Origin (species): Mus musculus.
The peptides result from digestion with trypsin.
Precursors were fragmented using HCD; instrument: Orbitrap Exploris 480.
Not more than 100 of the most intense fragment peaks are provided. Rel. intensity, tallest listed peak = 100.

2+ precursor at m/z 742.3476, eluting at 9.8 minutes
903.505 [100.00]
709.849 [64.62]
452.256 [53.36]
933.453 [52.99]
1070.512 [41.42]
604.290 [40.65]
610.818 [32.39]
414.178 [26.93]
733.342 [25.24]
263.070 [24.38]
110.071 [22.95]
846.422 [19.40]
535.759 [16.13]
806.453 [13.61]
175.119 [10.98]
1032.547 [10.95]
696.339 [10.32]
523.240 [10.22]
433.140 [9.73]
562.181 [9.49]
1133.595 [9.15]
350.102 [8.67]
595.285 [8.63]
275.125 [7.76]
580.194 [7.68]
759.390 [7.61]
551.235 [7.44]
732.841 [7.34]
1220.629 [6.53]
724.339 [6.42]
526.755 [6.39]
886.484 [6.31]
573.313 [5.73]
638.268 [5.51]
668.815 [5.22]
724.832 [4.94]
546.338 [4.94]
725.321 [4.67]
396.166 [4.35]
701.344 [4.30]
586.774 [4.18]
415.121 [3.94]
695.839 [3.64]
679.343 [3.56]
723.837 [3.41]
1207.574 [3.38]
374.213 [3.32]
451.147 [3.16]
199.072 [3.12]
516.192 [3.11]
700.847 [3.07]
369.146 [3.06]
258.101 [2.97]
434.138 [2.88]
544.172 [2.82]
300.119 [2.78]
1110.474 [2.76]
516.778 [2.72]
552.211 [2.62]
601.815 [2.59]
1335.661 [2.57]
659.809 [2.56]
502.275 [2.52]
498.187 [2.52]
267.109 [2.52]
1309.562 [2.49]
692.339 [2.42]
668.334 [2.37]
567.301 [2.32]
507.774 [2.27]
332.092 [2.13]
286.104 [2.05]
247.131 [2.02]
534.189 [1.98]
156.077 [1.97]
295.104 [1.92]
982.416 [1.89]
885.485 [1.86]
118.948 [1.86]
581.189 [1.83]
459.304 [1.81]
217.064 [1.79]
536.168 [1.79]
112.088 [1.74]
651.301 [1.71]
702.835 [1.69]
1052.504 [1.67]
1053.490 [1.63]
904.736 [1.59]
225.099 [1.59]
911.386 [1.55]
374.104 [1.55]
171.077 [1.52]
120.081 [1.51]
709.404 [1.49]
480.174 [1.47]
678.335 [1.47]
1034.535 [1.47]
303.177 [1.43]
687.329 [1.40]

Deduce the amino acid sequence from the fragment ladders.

The 2+ precursor at m/z 742.3476 corresponds to a neutral mass of 1482.681 Da.

y ladder, read from the C-terminal end, beginning with water plus a proton (19.018):
y1 175.119: +156.101 = R
y2 303.177: +128.058 = Q
y3 374.213: +71.036 = A
y4 502.275: +128.062 = Q
y5 573.313: +71.038 = A
y6 759.390: +186.077 = W
y7 846.422: +87.032 = S
y8 933.453: +87.031 = S
y9 1070.512: +137.059 = H
y10 1207.574: +137.062 = H
Gap between the last y ion and the whole peptide (MH+): 276.11 = a gap that fits E + F (order open)

b ladder as read from the N-terminus, with a proton (1.007) as the base:
b? 414.178: +413.171 = a gap of unknown composition
b? 551.235: +137.057 = H
b? 638.268: +87.033 = S
b? 911.386: +273.118 = a gap that fits C(+57.02) + L/I, or S + W (order open)
b? 982.416: +71.030 = A
b? 1110.474: +128.058 = Q
b? 1309.562: +199.088 = a gap that fits A + Q (order open)
Remaining mass between the last b ion and MH+ - H2O: 156.12 = R

So far the sequence reads (276.11 Da)HHSSWAQAQR, with masses in place of the unread parts.

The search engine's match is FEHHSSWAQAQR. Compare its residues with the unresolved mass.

Gap 276.11 -> FE (276.111)
The whole peptide comes to 1482.675 Da, against 1482.681 measured.

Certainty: 99%
Fragment matches:
110.07: imm(H)
112.09: imm(R-17)
120.08: imm(F)
175.12: y1
303.18: y2
374.21: y3
396.17: b3-18
414.18: b3
502.28: y4
523.24: a4
526.76: y9-18^2+
535.76: y9^2+
551.24: b4
573.31: y5
595.29: y10-18^2+
604.29: y10^2+
638.27: b5
659.81: y11-18^2+
668.82: y11^2+
733.34: precursor-18^2+
759.39: y6
846.42: y7
911.39: b7
933.45: y8
982.42: b8
1052.50: y9-18
1053.49: y9-17
1070.51: y9
1110.47: b9
1207.57: y10
1309.56: b11